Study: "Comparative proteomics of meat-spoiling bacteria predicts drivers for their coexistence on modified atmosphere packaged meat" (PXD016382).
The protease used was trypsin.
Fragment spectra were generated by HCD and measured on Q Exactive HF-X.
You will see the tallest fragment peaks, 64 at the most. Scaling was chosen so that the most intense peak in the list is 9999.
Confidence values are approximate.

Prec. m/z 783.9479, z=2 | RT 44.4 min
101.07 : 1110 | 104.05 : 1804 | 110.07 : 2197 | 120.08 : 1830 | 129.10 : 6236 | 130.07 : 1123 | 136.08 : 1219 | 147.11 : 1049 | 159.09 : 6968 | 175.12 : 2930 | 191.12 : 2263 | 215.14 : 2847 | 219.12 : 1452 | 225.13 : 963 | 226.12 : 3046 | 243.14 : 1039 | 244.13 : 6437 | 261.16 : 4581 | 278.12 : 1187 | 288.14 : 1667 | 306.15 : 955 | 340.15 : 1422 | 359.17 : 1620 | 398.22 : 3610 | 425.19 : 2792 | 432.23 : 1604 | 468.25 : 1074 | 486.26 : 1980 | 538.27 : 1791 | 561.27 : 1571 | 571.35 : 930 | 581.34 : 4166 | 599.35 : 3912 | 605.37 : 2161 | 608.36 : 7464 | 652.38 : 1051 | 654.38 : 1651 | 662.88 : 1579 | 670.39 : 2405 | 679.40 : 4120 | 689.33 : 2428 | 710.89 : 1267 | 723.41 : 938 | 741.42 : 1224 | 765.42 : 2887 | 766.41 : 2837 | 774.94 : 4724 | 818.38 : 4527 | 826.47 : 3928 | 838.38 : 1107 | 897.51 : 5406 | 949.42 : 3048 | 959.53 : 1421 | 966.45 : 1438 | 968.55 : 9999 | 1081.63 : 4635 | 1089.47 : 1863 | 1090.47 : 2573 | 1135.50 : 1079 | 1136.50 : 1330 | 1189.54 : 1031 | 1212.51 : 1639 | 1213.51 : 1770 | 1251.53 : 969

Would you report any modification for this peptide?
No modifications to list.

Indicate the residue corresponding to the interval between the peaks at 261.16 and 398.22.
That is a gap of 137.06, so it matches histidine (H) (residue mass 137.06).

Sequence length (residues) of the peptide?
14 amino acid residues.

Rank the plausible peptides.
1) EIDKLAAFAPLHNK (prob. 99%)

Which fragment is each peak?
147.11 [y1] | 261.16 [y2] | 398.22 [y3] | 608.36 [y5] | 679.40 [y6] | 826.47 [y7] | 897.51 [y8] | 968.55 [y9] | 1081.63 [y10] | 605.37 [y11++] | 662.88 [y12++] | 243.14 [b2] | 486.26 [b4] | 599.35 [b5] | 670.39 [b6] | 741.42 [b7] | 959.53 [b9] | 710.89 [b13++] | 129.10 [y1-H2O] | 244.13 [y2-NH3] | 225.13 [b2-H2O] | 340.15 [b3-H2O] | 468.25 [b4-H2O] | 581.34 [b5-H2O] | 652.38 [b6-H2O] | 723.41 [b7-H2O] | 215.14 [a2] | 571.35 [a5] | 774.94 [precursor-H2O++] | 191.12 [internal-AF-CO] | 219.12 [internal-AF] | 110.07 [imm. H] | 120.08 [imm. F]
Another precursor seems to contribute: IGETHDGGAQMDWMEQEQER (3+), giving 175.12 [y1] | 432.23 [y3] | 538.27 [b5] | 561.27 [y4] | 689.33 [y5] | 818.38 [y6] | 838.38 [b9] | 949.42 [y7] | 966.45 [b10] | 1135.50 [y8] | 1212.51 [b12]